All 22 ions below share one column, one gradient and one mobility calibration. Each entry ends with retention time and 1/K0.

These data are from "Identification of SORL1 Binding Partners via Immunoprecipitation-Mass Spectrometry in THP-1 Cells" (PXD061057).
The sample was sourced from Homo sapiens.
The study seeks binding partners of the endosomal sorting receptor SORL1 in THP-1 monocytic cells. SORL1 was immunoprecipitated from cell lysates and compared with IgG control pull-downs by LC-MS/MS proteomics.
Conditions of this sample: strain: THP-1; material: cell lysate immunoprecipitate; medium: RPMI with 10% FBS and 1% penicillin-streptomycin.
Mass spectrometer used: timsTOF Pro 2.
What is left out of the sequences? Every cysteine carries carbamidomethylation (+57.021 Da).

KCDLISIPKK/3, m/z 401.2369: 23.1 min, 1/K0 0.732
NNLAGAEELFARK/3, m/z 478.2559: 38.7 min, 1/K0 0.784
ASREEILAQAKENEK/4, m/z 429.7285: 19.5 min, 1/K0 0.783
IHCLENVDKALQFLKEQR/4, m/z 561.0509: 48.6 min, 1/K0 0.822
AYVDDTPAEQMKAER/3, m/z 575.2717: 27.8 min, 1/K0 0.849
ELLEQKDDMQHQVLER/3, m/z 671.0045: 32.6 min, 1/K0 0.896
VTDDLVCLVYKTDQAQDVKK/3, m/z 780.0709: 45.4 min, 1/K0 0.988
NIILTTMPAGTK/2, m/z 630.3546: 40.9 min, 1/K0 0.900
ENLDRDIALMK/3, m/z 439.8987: 36.1 min, 1/K0 0.741
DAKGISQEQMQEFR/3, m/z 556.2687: 31.4 min, 1/K0 0.790
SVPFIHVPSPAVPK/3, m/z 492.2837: 47.2 min, 1/K0 0.773
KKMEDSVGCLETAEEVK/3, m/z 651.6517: 29.3 min, 1/K0 0.847
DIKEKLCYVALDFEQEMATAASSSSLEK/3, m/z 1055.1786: 66.4 min, 1/K0 1.081
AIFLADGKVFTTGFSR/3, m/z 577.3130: 53.6 min, 1/K0 0.862
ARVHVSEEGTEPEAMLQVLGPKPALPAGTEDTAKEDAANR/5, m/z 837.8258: 47.6 min, 1/K0 1.054
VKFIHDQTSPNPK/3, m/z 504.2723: 17.4 min, 1/K0 0.837
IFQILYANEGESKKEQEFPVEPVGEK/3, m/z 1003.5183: 50.9 min, 1/K0 1.088
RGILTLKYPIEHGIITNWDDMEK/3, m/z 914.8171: 53.3 min, 1/K0 1.003
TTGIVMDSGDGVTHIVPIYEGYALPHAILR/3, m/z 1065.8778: 61.8 min, 1/K0 1.246
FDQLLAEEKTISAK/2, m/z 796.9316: 38.6 min, 1/K0 1.085
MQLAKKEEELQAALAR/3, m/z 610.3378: 37.5 min, 1/K0 0.862
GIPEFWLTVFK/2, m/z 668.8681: 67.7 min, 1/K0 0.928